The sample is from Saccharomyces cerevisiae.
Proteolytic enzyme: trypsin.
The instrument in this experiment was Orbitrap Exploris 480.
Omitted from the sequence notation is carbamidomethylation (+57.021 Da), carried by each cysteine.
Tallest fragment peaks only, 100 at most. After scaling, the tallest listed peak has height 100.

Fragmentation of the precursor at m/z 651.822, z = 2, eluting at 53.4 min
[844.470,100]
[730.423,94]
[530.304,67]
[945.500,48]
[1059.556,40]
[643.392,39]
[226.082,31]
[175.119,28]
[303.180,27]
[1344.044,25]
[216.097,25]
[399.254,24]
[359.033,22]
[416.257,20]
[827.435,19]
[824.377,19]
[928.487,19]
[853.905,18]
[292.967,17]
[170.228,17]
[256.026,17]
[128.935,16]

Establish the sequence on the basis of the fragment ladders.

Precursor neutral mass is 1301.629 Da (m/z 651.822, charge state 2+).

y ladder, read from the C-terminal end, beginning with water plus a proton (19.018):
y1 175.119: +156.101 = R
y2 303.180: +128.061 = Q
y3 416.257: +113.077 = L/I
y4 530.304: +114.047 = N
y5 643.392: +113.088 = L/I
y6 730.423: +87.031 = S
y7 844.470: +114.047 = N
y8 945.500: +101.030 = T
y9 1059.556: +114.056 = N
Going from the last y ion to the whole peptide (MH+): 243.08 = a gap, perhaps D + Q, or E + N

Partial sequence: [gap 243.08]NTNSLNLQR. Mass does not tell L from I, so L stands for either.

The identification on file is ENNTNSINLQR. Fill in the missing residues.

243.08: EN, 243.086 by calculation
Peptide mass: 1301.632 Da (calculated).

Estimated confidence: high, 99%
Peak assignments:
ion	m/z
y1	175.119
a2	216.097
b2-H2O	226.082
y2	303.180
y3	416.257
y4	530.304
y5	643.392
y6	730.423
y7-NH3	827.435
y7	844.470
y8-NH3	928.487
y8	945.500
y9	1059.556